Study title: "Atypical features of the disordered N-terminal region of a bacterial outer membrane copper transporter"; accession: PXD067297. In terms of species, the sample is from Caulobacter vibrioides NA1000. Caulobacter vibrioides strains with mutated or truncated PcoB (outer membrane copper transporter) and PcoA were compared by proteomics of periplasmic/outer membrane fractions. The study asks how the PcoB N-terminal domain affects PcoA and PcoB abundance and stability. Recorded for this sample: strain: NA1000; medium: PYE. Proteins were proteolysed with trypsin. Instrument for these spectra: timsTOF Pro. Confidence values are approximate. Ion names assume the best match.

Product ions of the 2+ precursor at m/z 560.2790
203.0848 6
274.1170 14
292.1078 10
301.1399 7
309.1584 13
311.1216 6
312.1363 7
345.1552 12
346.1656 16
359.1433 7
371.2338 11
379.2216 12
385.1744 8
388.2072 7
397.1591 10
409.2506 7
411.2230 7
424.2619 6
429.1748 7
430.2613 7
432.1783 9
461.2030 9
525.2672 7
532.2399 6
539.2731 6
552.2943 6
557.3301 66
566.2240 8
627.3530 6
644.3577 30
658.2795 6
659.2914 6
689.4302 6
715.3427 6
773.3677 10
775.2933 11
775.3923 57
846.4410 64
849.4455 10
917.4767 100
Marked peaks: 557.3301 -> y_5, 644.3577 -> y_6 +S, 775.3923 -> y_7 +M, 388.2072 -> y_7(2+), 846.4410 -> y_8 +A, 917.4767 -> y_9 +A, 203.0848 -> b_2 +AM, 274.1170 -> b_3 +A, 345.1552 -> b_4 +A, 371.2338 -> y_3-H2O, 385.1744 -> internal SPAE, 411.2230 -> internal PAEL
Best candidate: AMAAMSPAELK - very high
Error: -2.6 ppm
Intensity explained: 63%
Bonds covered: 5 of 10
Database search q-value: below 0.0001
Measured neutral mass: 1118.543 Da